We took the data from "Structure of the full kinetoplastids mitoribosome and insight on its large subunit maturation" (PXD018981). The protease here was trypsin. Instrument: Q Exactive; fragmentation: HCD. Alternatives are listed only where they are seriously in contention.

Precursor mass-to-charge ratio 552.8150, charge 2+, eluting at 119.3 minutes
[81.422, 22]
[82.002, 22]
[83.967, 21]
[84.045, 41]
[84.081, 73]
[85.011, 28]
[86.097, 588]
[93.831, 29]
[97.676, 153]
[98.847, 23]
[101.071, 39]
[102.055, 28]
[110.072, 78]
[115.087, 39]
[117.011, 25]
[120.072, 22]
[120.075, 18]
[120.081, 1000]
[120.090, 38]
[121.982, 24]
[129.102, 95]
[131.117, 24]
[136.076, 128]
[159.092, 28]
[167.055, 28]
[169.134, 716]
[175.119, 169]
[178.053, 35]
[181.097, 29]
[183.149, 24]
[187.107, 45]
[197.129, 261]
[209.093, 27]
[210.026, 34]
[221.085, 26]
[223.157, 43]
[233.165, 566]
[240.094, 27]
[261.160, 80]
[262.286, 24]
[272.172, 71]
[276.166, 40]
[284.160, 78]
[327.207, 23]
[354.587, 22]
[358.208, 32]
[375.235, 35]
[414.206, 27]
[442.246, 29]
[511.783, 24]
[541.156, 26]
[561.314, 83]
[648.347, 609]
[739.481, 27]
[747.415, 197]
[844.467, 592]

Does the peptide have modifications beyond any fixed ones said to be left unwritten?
Negative.

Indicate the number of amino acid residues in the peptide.
The peptide has 9 residues.

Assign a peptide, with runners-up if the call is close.
FLPVSWVTR
Confidence: 0.99

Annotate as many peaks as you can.
86.097 = imm. L/I, 120.081 = imm. F, 159.092 = imm. W, 169.134 = internal PV-CO, 175.119 = y1, 187.107 = internal VS, 197.129 = internal PV, 233.165 = a2, 261.160 = b2, 276.166 = y2, 284.160 = internal PVS, 358.208 = b3, 375.235 = y3, 561.314 = y4, 648.347 = y5, 747.415 = y6, 844.467 = y7

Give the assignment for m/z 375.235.
The ion observed at m/z 375.235 is y3. It represents the last 3 residues (VTR), charge 1+.